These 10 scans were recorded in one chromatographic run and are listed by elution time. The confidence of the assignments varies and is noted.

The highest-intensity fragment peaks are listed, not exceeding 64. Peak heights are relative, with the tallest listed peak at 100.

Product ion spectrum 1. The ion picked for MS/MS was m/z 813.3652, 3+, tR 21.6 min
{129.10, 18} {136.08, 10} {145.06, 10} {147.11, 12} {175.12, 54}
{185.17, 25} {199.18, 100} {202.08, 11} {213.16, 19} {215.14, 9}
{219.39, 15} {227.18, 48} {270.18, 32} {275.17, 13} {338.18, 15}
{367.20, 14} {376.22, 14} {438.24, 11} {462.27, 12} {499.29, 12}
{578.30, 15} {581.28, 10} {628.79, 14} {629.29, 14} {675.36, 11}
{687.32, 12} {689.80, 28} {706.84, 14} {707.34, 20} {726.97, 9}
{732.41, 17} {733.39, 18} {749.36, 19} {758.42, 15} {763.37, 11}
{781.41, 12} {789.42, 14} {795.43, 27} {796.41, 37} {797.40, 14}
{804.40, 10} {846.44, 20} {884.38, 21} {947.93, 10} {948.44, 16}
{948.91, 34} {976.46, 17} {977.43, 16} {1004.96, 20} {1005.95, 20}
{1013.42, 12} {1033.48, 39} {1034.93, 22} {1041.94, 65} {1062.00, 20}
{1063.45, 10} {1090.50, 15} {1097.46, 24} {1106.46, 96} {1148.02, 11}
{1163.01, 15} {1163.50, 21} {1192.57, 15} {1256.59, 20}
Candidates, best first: no reliable match

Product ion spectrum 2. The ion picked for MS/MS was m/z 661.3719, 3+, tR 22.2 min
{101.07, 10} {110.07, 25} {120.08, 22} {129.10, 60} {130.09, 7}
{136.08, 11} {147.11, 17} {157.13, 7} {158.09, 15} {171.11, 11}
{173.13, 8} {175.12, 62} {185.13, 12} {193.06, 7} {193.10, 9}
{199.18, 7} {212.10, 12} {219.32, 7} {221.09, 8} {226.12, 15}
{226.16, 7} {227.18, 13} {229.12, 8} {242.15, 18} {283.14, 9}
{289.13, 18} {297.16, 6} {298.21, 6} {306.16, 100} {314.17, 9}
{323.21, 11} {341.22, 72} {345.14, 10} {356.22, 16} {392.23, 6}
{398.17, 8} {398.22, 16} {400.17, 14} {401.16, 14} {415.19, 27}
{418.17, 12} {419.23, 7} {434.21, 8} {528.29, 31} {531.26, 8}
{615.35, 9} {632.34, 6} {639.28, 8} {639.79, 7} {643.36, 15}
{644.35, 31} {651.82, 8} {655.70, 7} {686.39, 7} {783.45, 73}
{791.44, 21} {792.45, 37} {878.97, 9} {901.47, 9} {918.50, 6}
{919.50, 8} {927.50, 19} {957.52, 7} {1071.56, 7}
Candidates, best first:
1. KPSALQQGFNKPAQVVNR [0.90]
PTMs: none
Precursor error: +4.1 ppm
Explained intensity: 25%
Cleavages seen: 8 of 17
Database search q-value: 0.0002
Interpreted peaks: 175.12 is y1+, 615.35 is y5+, 686.39 is y6+, 783.45 is y7+, 392.23 is y7++, 878.97 is y16++, 927.50 is y17++, 226.16 is b2+, 957.52 is b9+, 1071.56 is b10+, 158.09 is y1-NH3+, 918.50 is y17-H2O++, 655.70 is p-NH3+++, 297.16 is internal PAQ, 101.07 is imm(Q), 120.08 is imm(F)

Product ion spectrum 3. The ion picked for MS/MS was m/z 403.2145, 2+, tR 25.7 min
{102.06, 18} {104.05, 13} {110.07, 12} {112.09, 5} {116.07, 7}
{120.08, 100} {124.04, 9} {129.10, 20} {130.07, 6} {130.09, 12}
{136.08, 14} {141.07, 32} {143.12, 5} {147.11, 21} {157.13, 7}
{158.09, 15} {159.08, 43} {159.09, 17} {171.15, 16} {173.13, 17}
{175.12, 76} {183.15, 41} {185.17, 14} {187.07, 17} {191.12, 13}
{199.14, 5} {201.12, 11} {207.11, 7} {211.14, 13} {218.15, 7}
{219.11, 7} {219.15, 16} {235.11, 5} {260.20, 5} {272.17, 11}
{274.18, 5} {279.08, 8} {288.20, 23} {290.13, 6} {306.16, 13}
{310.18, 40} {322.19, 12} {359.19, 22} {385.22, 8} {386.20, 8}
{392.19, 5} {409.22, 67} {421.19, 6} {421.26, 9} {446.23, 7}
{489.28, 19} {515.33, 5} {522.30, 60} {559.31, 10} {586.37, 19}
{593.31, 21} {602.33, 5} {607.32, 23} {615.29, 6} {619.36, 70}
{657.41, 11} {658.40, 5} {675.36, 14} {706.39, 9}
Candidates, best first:
1. GEPLSFR [0.80]
Interpreted peaks: 175.12 is y1+, 322.19 is y2+, 409.22 is y3+, 522.30 is y4+, 619.36 is y5+, 310.18 is y5++, 187.07 is b2+, 158.09 is y1-NH3+, 392.19 is y3-NH3+, 602.33 is y5-NH3+, 159.08 is a2+, 173.13 is internal LS-CO, 183.15 is internal PL-CO, 201.12 is internal LS, 207.11 is internal SF-CO, 211.14 is internal PL, 235.11 is internal SF, 102.06 is imm(E), 112.09 is imm(R-NH3), 120.08 is imm(F)

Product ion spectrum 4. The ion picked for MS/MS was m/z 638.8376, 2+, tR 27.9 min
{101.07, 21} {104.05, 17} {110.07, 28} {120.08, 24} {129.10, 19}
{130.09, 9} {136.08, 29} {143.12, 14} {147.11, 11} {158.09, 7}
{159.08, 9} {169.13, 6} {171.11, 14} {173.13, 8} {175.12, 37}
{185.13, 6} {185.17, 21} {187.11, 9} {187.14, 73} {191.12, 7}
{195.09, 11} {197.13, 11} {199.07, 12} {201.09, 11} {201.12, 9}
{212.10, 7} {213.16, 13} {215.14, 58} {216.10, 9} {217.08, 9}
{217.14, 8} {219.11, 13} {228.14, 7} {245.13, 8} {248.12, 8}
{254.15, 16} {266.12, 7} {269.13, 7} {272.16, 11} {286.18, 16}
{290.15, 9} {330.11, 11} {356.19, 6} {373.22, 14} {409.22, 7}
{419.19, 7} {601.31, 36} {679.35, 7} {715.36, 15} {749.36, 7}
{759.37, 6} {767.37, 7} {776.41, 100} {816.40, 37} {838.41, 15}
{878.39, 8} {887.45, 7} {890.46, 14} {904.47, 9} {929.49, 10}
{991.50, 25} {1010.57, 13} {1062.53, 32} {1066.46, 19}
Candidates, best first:
1. TLASQPGNVFSR [0.99]
PTMs: none
Precursor error: +2.7 ppm
Explained intensity: 47%
Cleavages seen: 7 of 11
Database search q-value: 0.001
Interpreted peaks: 175.12 is y1+, 409.22 is y3+, 679.35 is y6+, 776.41 is y7+, 904.47 is y8+, 991.50 is y9+, 1062.53 is y10+, 215.14 is b2+, 286.18 is b3+, 158.09 is y1-NH3+, 759.37 is y7-NH3+, 197.13 is b2-H2O+, 187.14 is a2+, 159.08 is internal AS, 185.13 is internal LA, 216.10 is internal SQ, 254.15 is internal LAS-H2O, 269.13 is internal PGN, 272.16 is internal LAS, 101.07 is imm(Q), 120.08 is imm(F)

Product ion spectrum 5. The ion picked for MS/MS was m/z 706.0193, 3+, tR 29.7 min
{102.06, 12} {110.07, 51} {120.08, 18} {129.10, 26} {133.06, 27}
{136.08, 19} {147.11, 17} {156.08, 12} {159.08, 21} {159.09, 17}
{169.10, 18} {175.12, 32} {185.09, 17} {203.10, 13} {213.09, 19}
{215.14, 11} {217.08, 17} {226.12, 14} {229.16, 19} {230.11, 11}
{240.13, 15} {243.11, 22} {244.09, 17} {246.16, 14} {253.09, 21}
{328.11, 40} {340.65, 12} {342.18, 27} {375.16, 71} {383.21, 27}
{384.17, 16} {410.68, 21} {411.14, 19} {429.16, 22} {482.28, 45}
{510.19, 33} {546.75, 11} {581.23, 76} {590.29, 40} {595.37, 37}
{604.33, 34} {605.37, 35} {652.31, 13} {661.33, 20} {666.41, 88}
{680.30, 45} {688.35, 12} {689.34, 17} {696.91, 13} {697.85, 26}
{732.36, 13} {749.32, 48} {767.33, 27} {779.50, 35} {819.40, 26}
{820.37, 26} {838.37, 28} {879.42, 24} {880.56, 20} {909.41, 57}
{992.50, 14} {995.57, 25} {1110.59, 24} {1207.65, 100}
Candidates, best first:
1. HDEGAAVSAAPDDTLAIVHAR [0.99]
PTMs: none
Precursor error: +0.7 ppm
Explained intensity: 69%
Cleavages seen: 16 of 20
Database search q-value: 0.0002
Interpreted peaks: 175.12 is y1+, 246.16 is y2+, 383.21 is y3+, 482.28 is y4+, 595.37 is y5+, 666.41 is y6+, 779.50 is y7+, 995.57 is y9+, 1110.59 is y10+, 1207.65 is y11+, 604.33 is y11++, 253.09 is b2+, 510.19 is b5+, 581.23 is b6+, 680.30 is b7+, 340.65 is b7++, 767.33 is b8+, 384.17 is b8++, 838.37 is b9+, 909.41 is b10+, 749.32 is b8-H2O+, 375.16 is b8-H2O++, 820.37 is b9-H2O+, 410.68 is b9-H2O++, 652.31 is a7+, 159.08 is internal SA, 169.10 is internal AP, 185.09 is internal PD-CO, 213.09 is internal PD, 215.14 is internal TL, 217.08 is internal DT, 230.11 is internal SAA, 240.13 is internal AAP, 328.11 is internal PDD, 429.16 is internal PDDT, 102.06 is imm(E), 110.07 is imm(H)

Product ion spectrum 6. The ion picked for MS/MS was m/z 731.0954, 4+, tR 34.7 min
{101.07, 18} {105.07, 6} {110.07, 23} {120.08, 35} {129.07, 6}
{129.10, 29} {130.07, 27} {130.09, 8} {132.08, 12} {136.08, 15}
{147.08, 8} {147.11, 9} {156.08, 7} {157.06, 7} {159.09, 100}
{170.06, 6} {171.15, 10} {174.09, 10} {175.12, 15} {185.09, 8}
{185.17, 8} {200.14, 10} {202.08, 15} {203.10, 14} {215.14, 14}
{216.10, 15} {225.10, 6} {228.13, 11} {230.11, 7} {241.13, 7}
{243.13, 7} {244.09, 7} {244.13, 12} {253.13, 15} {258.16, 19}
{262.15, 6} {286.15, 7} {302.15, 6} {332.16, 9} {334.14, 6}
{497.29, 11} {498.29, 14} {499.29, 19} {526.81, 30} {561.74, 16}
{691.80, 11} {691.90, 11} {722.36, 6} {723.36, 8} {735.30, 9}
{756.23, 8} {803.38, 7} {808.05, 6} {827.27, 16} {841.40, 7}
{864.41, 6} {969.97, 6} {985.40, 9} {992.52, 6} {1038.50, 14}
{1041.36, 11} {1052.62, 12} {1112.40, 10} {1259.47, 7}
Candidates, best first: unassigned

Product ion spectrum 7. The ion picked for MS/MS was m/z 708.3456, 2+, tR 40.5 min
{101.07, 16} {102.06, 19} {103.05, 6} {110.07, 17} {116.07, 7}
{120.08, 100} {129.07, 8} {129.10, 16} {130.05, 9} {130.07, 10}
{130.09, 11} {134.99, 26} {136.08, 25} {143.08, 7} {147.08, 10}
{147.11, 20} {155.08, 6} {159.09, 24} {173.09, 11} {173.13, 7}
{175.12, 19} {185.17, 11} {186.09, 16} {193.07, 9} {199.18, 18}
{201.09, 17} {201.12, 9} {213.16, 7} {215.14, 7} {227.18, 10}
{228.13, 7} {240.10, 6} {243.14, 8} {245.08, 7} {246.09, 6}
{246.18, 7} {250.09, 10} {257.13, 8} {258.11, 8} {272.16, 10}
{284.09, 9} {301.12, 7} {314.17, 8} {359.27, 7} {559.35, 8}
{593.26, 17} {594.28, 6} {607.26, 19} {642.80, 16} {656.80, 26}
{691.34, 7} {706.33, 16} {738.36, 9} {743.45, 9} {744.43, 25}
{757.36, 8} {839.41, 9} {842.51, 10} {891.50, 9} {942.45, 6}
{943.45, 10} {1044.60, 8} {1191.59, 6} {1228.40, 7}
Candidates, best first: no confident match

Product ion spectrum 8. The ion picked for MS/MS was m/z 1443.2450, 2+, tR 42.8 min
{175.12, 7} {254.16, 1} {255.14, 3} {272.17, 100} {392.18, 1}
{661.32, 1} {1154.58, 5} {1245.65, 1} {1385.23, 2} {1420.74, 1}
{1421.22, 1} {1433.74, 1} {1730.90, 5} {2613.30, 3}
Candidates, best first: unknown

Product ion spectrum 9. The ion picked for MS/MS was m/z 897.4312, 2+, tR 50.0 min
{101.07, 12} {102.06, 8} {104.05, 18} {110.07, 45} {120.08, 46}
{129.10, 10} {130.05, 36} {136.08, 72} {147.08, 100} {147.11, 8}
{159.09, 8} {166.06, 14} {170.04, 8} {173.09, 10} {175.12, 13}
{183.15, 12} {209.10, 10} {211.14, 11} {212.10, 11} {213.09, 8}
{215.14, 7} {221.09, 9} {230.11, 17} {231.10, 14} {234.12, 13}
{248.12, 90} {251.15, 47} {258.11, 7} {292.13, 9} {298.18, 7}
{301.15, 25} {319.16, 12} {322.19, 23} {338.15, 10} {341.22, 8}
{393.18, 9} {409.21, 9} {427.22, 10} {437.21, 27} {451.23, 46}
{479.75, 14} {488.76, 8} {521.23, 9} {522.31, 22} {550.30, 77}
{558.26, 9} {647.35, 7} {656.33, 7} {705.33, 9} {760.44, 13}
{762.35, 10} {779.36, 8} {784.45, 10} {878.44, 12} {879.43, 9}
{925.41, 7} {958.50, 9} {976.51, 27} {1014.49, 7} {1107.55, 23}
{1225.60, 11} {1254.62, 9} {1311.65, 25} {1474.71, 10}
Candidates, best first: not identified

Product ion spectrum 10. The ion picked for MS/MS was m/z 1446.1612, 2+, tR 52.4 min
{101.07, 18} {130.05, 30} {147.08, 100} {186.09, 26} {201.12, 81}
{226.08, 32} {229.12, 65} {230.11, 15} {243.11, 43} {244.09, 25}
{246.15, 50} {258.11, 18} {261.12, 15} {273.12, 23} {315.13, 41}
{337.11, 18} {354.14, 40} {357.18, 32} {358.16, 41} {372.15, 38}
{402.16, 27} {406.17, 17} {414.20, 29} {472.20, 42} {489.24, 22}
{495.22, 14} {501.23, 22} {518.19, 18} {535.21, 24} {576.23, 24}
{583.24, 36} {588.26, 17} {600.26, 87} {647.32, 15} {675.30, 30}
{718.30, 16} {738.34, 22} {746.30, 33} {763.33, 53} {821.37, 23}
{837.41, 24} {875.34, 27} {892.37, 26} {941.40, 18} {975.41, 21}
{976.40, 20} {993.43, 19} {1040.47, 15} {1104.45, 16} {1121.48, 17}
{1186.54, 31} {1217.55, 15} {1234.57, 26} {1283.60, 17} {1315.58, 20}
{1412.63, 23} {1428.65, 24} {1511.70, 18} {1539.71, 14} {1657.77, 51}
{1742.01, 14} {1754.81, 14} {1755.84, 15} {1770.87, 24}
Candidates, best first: none found

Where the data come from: For digestion, trypsin was used. Instrument: Q Exactive.